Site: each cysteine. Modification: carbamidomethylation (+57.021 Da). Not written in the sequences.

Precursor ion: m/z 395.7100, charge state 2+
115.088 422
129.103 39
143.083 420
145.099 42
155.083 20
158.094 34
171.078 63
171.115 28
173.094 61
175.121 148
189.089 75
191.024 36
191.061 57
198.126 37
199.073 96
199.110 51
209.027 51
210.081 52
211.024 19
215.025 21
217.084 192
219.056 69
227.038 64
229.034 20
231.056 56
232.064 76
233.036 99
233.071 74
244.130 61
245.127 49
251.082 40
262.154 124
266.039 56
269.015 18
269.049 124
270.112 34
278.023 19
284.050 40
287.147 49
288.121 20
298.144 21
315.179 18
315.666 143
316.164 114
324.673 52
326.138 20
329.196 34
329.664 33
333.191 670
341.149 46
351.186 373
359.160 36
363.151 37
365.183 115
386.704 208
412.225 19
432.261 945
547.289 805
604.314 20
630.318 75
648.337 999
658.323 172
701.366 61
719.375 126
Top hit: AATDVASR
Certainty: 0.99
PTMs: none
Calculated monoisotopic mass: 789.3981 Da
Error: +9.3 ppm
Share of listed intensity explained: 78%
Bond coverage: 7 of 7
Protein: Protein-glutamine gamma-glutamyltransferase E (TGM3, Q08188)
Position in protein: 203-210
Taxon: Homo sapiens
Order not shown by the fragments: none
Peak identities: y1 at 175.12; y2 at 262.15; y3 at 333.19; y4 at 432.26; y5 at 547.29; y6 at 648.34; y6++ at 324.67; y7 at 719.38; b2 at 143.08; b3 at 244.13; b4 at 359.16; y1-NH3 at 158.09; y2-NH3 at 245.13; y3-H2O at 315.18; y3-NH3 at 316.16; y6-H2O++ at 315.67; y7-H2O at 701.37; y7-H2O++ at 351.19; b4-H2O at 341.15; a2 at 115.09; prec-H2O++ at 386.70; internal AT-CO at 145.10; internal AT-H2O at 155.08; internal VA at 171.12; internal AT at 173.09; internal TD-CO at 189.09; internal TD-H2O at 199.07; internal TD at 217.08; internal ATD-H2O at 270.11; internal ATD at 288.12

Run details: The sample derives from Homo sapiens. The fragmentation method was HCD.